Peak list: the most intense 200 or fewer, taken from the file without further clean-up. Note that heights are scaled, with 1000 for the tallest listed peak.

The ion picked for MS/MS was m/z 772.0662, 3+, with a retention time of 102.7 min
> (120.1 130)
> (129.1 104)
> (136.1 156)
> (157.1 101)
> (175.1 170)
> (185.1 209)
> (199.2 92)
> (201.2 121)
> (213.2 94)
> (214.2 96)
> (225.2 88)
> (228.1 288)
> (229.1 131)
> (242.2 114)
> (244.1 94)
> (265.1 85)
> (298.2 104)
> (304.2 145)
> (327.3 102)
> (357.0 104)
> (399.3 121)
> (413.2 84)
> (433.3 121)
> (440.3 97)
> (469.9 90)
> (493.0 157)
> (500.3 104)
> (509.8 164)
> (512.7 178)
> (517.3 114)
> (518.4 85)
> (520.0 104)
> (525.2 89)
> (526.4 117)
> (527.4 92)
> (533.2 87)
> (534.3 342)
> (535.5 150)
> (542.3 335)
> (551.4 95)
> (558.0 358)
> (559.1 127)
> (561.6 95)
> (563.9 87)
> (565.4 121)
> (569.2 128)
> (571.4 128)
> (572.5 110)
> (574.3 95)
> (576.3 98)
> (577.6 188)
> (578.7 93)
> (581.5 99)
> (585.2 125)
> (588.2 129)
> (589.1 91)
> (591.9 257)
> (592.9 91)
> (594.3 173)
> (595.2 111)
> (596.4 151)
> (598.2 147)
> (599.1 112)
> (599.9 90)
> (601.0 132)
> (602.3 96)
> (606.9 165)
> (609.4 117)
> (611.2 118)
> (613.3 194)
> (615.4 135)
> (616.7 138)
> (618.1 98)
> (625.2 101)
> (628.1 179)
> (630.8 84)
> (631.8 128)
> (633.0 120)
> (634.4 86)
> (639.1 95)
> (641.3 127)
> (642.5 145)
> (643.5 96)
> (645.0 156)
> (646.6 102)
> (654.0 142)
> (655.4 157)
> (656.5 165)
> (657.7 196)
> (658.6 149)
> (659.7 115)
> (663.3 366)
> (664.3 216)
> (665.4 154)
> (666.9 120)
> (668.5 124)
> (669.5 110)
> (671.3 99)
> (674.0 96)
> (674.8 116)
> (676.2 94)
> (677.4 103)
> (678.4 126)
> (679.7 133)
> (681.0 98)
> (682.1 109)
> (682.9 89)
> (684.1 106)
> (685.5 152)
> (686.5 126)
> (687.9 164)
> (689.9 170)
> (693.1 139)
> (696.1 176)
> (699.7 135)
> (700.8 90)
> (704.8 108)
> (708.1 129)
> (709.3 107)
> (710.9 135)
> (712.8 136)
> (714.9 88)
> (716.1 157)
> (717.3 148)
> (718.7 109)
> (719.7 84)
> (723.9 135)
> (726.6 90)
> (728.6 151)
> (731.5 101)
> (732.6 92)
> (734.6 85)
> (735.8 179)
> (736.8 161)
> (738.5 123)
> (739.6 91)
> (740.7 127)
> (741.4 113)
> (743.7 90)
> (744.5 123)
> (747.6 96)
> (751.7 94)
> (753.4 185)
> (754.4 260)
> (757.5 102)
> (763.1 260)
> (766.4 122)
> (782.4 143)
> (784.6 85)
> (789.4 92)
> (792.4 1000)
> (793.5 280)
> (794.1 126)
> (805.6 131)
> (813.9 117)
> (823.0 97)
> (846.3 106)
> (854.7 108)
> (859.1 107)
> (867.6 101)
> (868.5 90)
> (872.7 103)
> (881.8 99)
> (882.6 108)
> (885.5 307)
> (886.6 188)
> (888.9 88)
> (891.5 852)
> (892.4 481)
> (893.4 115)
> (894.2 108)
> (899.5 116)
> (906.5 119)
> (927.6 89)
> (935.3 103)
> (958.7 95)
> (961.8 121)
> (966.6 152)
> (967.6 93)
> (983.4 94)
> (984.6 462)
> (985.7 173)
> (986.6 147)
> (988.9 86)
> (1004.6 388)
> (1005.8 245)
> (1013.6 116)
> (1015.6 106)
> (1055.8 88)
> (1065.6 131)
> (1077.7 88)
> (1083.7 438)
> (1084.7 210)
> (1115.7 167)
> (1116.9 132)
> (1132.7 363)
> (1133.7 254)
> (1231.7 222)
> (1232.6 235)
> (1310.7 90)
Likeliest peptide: ALLTQDGGEVVVQLVEETEER 99%
Calculated mass: 2313.1700 Da
Explained intensity: 29%
Protein match: Uncharacterized protein (TGME49_225020, S8G5Q1)
Location: 748-768
Protein's organism: Toxoplasma gondii
Observed mass: 2313.177 Da
Fragment ions:
298.2	b3
304.2	y2
399.3	b4
433.3	y3
493.0	b10(2+)
534.3	y4
535.5	y4 isotope
542.3	b11(2+)
591.9	b12(2+)
642.5	b6
663.3	y5
792.4	y6
793.5	y6 isotope
885.5	b9
886.6	b9 isotope
891.5	y7
892.4	y7 isotope
958.7	y17(2+)
984.6	b10
985.7	b10 isotope
1004.6	y8
1005.8	y8 isotope
1065.6	y19(2+) or b11-H2O
1083.7	b11
1084.7	b11 isotope
1132.7	y9
1133.7	y9 isotope
1231.7	y10
1310.7	b13

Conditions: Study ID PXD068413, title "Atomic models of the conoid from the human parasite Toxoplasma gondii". The biological source of the sample is Toxoplasma gondii. Isolated conoid preparation run on 12% Bis-Tris SDS-PAGE, lanes cut into three sections and pooled, in-gel trypsin digestion; 2 h gradient on C18 CSH nanocolumn, Orbitrap Eclipse OT-IT-HCD. Enzymatic digestion was performed using trypsin. Note that the instrument was Orbitrap Eclipse. MS2 resolution: low (0.5 m/z tolerance).